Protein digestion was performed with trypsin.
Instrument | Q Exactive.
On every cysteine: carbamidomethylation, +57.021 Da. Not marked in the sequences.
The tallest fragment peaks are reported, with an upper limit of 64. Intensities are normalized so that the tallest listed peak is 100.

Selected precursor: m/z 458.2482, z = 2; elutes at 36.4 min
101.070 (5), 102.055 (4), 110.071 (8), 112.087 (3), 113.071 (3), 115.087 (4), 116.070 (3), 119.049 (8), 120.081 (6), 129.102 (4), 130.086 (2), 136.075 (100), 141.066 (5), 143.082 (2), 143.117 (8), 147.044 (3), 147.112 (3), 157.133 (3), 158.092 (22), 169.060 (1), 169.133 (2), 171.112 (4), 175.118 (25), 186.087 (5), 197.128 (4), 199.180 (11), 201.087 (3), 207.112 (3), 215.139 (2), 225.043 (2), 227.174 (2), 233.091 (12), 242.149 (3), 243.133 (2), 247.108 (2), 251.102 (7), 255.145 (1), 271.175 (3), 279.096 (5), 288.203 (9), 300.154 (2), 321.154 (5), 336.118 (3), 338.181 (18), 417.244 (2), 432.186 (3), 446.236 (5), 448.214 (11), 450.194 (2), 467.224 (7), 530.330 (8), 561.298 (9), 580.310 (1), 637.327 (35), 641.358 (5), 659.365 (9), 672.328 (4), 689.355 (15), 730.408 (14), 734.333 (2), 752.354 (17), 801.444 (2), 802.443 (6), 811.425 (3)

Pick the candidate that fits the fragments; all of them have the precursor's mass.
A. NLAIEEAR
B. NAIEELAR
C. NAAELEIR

(C)

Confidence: confident
Fragment assignments: {"y(1)+": 175.118, "a(2)+": 158.092, "y(6)+": 730.408, "y(5)+": 659.365, "y(2)+": 288.203, "y(4)+": 530.330, "y(5)-H2O+": 641.358, "b(2)+": 186.087, "immonium E": 102.055, "immonium R-NH3": 112.087, "y(2)-NH3+": 271.175, "y(3)+": 417.244, "y(7)+": 801.444, "b(2)-NH3+": 169.060}